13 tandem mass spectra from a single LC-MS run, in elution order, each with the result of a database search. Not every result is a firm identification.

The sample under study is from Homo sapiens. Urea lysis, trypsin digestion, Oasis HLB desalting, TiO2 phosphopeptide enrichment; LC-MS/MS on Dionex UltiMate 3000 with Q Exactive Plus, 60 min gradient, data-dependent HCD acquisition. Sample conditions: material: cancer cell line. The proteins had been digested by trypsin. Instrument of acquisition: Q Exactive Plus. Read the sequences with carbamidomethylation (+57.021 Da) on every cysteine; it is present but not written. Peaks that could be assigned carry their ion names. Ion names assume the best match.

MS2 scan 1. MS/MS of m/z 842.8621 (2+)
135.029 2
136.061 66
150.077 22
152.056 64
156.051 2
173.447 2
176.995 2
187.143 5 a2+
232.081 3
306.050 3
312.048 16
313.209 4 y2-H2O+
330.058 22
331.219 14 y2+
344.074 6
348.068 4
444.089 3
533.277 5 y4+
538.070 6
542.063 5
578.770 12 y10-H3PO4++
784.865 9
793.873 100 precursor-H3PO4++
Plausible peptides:
#1 TLTDEVNS[Phospho]PDSDRR (weak, 55%)
#2 another sequence or form (weak, 45%)

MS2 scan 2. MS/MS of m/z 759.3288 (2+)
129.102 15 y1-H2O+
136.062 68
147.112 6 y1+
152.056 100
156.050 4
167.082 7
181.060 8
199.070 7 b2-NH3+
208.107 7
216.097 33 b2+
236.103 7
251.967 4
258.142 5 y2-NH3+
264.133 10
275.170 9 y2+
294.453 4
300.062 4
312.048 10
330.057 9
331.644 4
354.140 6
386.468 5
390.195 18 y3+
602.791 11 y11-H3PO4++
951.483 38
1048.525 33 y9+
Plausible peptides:
#1 SQSS[Phospho]PPYSTIDQK (moderate, 75%)
#2 SQS[Phospho]SPPYSTIDQK (very weak, 20%)
Organism: Homo sapiens

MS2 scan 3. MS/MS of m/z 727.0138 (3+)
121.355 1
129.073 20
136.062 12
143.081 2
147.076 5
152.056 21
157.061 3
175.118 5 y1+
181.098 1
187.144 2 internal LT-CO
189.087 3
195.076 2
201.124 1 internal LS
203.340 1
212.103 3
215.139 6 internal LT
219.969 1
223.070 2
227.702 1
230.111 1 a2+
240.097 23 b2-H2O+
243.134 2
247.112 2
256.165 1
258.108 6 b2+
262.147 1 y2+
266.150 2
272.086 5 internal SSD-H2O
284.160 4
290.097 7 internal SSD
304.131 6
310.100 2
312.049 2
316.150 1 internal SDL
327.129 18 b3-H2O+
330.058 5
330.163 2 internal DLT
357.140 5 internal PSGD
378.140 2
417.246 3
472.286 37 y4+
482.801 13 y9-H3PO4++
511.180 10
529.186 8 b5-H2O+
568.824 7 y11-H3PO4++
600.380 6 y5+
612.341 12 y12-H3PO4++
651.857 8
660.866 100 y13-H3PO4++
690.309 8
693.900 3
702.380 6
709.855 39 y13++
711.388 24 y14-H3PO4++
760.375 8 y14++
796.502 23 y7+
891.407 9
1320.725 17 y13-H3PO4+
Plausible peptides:
#1 EQSSDLTPSGDVS[Phospho]PVKPLSR (very strong, 99%)
Mods: phosphorylation on S13
Chemical formula: C88H148N25O37P
Calculated mass: 2178.0206 Da
Organism: Homo sapiens

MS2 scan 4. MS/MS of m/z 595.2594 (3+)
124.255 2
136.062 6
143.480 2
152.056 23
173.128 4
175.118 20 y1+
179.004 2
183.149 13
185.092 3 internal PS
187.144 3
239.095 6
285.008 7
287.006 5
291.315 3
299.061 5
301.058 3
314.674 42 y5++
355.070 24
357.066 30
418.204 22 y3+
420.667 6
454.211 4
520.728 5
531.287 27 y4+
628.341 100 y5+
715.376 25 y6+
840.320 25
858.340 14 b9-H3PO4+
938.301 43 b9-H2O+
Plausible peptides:
#1 [Gln->pyro-Glu]-QPS[Phospho]PSHDGSLSPLQDR (weak, 60%)
#2 [Gln->pyro-Glu]-QPSPS[Phospho]HDGSLSPLQDR (very weak, 20%)
#3 [Gln->pyro-Glu]-QPSPSHDGS[Phospho]LSPLQDR (very weak, 5%)
Organism: Homo sapiens

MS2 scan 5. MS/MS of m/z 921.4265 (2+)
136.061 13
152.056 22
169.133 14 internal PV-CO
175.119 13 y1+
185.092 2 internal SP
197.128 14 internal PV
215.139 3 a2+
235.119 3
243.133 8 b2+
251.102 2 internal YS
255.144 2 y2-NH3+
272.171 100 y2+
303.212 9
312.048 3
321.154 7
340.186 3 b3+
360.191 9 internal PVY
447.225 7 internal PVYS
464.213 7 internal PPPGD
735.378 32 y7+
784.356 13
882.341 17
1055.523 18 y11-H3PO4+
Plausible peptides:
#1 LEPVYSPPGS[Phospho]PPPGDPR (strong, 85%)
#2 another sequence or form (very weak, 15%)
Mods: phosphorylation on S10
Chemical formula: C80H121N20O28P
Calculated mass: 1840.8397 Da
Organism: Homo sapiens

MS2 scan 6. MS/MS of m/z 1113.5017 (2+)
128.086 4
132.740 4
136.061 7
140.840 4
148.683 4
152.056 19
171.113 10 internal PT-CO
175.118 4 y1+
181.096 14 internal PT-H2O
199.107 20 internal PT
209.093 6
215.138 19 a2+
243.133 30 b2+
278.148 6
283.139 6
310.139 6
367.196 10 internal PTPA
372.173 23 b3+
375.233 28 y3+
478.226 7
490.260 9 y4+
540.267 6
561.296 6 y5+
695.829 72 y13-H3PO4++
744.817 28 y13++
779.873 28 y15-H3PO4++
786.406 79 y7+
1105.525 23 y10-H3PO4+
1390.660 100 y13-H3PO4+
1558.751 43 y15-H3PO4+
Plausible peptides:
#1 LEEPTPAPSTSYS[Phospho]PQADSLR (strong, 85%)
#2 LEEPTPAPSTS[Phospho]YSPQADSLR (very weak, 10%)
Mods: phosphorylation on S13
Chemical formula: C92H145N24O38P
Calculated mass: 2224.9889 Da
Organism: Homo sapiens

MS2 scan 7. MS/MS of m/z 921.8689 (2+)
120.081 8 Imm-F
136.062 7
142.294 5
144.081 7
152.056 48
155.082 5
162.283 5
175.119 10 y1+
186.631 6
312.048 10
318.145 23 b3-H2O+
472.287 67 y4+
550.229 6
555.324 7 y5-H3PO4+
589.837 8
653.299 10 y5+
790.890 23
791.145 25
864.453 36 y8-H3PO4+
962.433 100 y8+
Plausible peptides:
#1 FSTYSQS[Phospho]PPDT[Phospho]PSLR (weak, 45%)
#2 FSTYS[Phospho]QSPPDT[Phospho]PSLR (very weak, 20%)
#3 FSTY[Phospho]SQSPPDT[Phospho]PSLR (very weak, 10%)
#4 FS[Phospho]TYSQSPPDT[Phospho]PSLR (very weak, 5%)
#5 another sequence or form (very weak, 20%)

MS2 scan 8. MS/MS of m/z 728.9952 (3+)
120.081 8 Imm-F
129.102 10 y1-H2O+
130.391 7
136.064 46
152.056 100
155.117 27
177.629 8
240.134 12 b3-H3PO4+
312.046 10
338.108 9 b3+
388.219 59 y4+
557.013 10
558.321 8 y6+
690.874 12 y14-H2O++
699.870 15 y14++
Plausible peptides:
#1 S[Phospho]IGAS[Phospho]PNPFSVHTATAVPSGK (weak, 55%)
#2 another sequence or form (weak, 45%)

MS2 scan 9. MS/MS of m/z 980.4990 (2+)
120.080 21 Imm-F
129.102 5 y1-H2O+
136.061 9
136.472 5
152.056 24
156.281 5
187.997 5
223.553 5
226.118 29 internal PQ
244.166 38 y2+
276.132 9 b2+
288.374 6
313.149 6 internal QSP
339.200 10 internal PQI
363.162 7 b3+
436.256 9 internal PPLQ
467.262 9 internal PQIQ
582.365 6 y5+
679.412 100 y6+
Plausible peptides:
#1 FQSPQIQATIS[Phospho]PPLQPK (moderate, 70%)
#2 FQSPQIQAT[Phospho]ISPPLQPK (very weak, 15%)
#3 another sequence or form (very weak, 15%)
Organism: Homo sapiens

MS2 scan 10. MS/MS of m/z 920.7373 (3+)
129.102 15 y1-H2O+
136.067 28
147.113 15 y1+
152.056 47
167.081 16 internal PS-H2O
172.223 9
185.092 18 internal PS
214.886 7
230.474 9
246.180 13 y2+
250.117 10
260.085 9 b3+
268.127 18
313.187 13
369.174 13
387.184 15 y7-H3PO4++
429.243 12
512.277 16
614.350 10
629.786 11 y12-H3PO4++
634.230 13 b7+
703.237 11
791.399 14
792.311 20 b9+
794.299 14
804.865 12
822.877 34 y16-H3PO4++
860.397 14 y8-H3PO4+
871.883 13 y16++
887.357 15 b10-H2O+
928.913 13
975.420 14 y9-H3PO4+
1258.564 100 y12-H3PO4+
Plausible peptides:
#1 DSGSDTASAIIPSTTPSVDSDDES[Phospho]VVK (weak, 50%)
#2 DSGSDTASAIIPSTTPSVDS[Phospho]DDESVVK (weak, 40%)
Organism: Homo sapiens

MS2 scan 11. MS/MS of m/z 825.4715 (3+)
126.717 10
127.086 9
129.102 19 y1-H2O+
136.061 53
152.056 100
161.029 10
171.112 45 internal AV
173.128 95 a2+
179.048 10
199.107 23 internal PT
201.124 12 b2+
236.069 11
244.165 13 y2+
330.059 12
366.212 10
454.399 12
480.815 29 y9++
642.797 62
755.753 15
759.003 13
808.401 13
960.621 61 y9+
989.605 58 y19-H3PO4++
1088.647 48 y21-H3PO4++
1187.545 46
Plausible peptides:
#1 SLPTPAVLLS[Phospho]PTKEPPPLLAKPK (weak, 45%)
#2 SLPTPAVLLSPT[Phospho]KEPPPLLAKPK (very weak, 15%)
#3 another sequence or form (weak, 40%)

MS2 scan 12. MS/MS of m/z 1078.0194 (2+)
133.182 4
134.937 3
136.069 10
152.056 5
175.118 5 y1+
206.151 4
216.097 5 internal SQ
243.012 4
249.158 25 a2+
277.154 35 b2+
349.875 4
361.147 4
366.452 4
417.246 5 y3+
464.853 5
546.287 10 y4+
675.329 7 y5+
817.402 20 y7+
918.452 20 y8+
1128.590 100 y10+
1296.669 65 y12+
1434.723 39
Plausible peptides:
#1 YLLSQSS[Phospho]PAPLTAAEEELR (moderate, 70%)
#2 YLLSQS[Phospho]SPAPLTAAEEELR (very weak, 15%)
#3 YLLS[Phospho]QSSPAPLTAAEEELR (very weak, 15%)
Organism: Homo sapiens

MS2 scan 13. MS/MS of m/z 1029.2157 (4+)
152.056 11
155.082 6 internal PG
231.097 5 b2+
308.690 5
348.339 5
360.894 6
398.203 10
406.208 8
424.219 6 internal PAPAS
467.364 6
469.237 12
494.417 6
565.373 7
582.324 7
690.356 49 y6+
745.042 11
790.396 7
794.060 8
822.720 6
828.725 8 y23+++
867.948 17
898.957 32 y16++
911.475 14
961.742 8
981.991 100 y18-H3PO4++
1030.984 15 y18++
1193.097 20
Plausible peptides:
#1 TEAPAPASST[Phospho]PQEPWPGPTAPS[Phospho]PTSRPPWAVDPAFAER (very weak, 30%)
#2 TEAPAPAS[Phospho]STPQEPWPGPTAPS[Phospho]PTSRPPWAVDPAFAER (very weak, 15%)
#3 TEAPAPASS[Phospho]TPQEPWPGPTAPS[Phospho]PTSRPPWAVDPAFAER (very weak, 15%)
#4 another sequence or form (weak, 40%)